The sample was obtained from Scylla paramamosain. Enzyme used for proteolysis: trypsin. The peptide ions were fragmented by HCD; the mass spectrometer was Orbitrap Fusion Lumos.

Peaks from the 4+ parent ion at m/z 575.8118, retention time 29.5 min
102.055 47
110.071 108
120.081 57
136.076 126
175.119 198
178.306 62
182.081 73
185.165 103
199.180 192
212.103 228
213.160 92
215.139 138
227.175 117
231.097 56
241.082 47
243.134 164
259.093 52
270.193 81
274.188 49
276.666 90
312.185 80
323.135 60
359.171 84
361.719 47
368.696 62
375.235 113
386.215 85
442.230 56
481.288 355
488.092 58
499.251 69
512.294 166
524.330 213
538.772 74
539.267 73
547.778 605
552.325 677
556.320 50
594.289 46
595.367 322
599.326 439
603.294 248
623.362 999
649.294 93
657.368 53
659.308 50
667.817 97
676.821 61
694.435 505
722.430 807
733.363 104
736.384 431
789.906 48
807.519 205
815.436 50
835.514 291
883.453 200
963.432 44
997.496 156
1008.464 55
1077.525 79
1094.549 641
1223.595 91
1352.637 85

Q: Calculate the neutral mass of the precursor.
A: The calculation (m/z − 1.00728) × 4 returns 2299.218 Da.

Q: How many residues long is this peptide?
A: A total of 20 residues.

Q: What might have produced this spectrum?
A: RIPNAAVLLEQ[+0.9840]PNFHSHTVR (0.99)

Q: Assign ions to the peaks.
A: y(1) at 175.119, y(2) at 274.188, y(3) at 375.235, y(4) at 512.294, y(5) at 599.326, y(6) at 736.384, y(6)++ at 368.696, y(7) at 883.453, y(7)++ at 442.230, y(8) at 997.496, y(8)++ at 499.251, y(9) at 1094.549, y(9)++ at 547.778, y(10) at 1223.595, y(11) at 1352.637, y(11)++ at 676.821, y(12)++ at 733.363, y(13)++ at 789.906, b(2) at 270.193, b(4) at 481.288, b(5) at 552.325, b(5)++ at 276.666, b(6) at 623.362, b(6)++ at 312.185, b(7) at 722.430, b(7)++ at 361.719, b(8) at 835.514, y(9)-NH3 at 1077.525, y(9)-H2O++ at 538.772, y(9)-NH3++ at 539.267, y(10)-H2O++ at 603.294, y(11)-H2O++ at 667.817, a(5) at 524.330, a(6) at 595.367, a(7) at 694.435, a(8) at 807.519, internal-VL-CO at 185.165, internal-LL-CO at 199.180, internal-PN at 212.103, internal-VL at 213.160, internal-LE-CO at 215.139, internal-LL at 227.175, internal-EQ[+0.9840]-CO at 231.097, internal-EQ[+0.9840]-H2O at 241.082, internal-LE at 243.134, internal-EQ[+0.9840] at 259.093, internal-PNF at 359.171, E immonium at 102.055, H immonium at 110.071, F immonium at 120.081

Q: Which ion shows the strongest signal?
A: m/z 623.362, ion b(6), the first 6 residues (RIPNAA), charge 1+.

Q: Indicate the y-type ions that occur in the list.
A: y1, y2, y3, y4, y5, y6, y7, y8, y9, y10, y11, y12 and y13.

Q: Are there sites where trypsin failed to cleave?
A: Missed cleavage count: 1; located after R1.

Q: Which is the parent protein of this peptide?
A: Tyrosinase copper-binding domain-containing protein (O3P69_004988, A0AAW0UDF1), residues 638 to 657 (not unique: other genes encoding it, 1).